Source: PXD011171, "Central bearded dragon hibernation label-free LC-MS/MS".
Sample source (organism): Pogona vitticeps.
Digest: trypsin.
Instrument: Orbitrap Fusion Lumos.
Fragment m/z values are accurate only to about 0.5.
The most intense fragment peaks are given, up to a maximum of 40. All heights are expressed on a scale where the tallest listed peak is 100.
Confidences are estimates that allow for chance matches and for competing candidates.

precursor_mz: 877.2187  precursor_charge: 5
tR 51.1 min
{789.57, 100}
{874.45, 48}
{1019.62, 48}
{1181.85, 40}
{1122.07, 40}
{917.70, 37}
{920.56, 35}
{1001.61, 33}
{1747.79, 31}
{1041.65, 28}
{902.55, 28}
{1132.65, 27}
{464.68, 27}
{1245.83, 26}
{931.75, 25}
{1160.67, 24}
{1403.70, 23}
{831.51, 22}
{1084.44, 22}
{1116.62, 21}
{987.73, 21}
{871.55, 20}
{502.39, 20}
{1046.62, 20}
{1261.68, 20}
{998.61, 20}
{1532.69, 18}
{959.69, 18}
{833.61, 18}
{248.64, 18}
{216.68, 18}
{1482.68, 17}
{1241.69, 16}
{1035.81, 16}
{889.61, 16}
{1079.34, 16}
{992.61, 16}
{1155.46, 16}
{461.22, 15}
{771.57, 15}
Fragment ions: 771.57 (y7-H2O), 789.57 (y7), 833.61 (b8), 902.55 (b9-H2O or b24-H2O+++), 917.70 (y8), 920.56 (b9), 987.73 (y17++), 992.61 (y25-H2O+++ or y25-NH3+++), 998.61 (y25+++), 1001.61 (b10-H2O), 1019.62 (b10), 1041.65 (y26+++), 1046.62 (y9), 1084.44 (y27+++), 1122.07 (y28+++), 1132.65 (b11), 1160.67 (y10), 1181.85 (y20++), 1245.83 (y21++), 1261.68 (b12 or b22++), 1403.70 (y12), 1532.69 (y13), 1747.79 (y15)
Possible sequences:
#1 SKDAEMGNSVIEENEMKKPYQLISQENENEKPLDSETK - 0.99
Modifications: none | Formula: C183H297N49O71S2 | Bonds covered: 16 of 37 | Source protein: Amino acid transporter (SLC1A3, A0A6J0TUR8) | Location: 505-542 | Order not shown by the fragments: S1-N8, N14-K17, P19-Q21, S24-Q25, N27-E28, P32-K38